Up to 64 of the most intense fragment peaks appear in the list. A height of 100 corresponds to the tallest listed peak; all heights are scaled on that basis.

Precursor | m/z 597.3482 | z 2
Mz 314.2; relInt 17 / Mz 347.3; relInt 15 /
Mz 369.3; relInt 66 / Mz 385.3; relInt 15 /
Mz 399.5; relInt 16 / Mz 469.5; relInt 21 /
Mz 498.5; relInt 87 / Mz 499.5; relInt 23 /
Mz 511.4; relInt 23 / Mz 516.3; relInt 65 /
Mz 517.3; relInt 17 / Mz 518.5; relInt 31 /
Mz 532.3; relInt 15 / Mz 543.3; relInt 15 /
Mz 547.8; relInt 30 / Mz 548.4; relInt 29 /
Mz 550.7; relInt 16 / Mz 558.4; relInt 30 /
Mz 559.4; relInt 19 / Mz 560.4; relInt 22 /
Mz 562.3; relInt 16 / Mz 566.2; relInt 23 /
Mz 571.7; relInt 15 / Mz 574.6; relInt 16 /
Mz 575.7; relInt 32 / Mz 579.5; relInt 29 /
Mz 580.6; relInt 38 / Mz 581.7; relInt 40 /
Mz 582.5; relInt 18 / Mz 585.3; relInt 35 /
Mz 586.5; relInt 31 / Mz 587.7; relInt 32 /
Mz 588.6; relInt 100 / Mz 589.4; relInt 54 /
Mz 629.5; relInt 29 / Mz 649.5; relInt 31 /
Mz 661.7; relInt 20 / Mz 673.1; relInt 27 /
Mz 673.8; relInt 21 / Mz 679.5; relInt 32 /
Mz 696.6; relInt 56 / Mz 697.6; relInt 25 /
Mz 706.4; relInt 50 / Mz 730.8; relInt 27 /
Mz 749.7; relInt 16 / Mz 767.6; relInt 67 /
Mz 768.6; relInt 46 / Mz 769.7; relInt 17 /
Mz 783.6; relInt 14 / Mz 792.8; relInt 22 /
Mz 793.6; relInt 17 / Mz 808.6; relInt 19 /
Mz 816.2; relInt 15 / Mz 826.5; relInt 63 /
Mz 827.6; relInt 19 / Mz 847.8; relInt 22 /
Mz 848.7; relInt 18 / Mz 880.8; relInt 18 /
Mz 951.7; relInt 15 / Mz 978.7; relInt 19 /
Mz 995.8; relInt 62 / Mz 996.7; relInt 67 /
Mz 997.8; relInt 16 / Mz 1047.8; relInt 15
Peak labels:
y3 347.3
y6 696.6
y7 767.6
y8 880.8
y9 995.8
b3 314.2
b8 847.8
b10 1047.8
y9-17 978.7
a4 399.5
b5 or y9^2 498.5
precursor-18^2 588.6
y6 isotope 697.6
Proposed sequence: VVDLAHLVAEK - almost certain, 99%
Mods: none; Precursor error: +0.2 ppm; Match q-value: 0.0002; Source protein: Glyceraldehyde-3-phosphate dehydrogenase (SELMODRAFT_271457, D8SCB0); Organism: Selaginella moellendorffii; Stretches of unproven order: H6-V8, A9-E10

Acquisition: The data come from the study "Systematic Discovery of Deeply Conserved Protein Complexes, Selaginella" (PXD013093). organism=Selaginella moellendorffii. Digestion enzyme: trypsin. Which instrument? Orbitrap Fusion Lumos. Expect fragment mass errors of up to 0.5 m/z.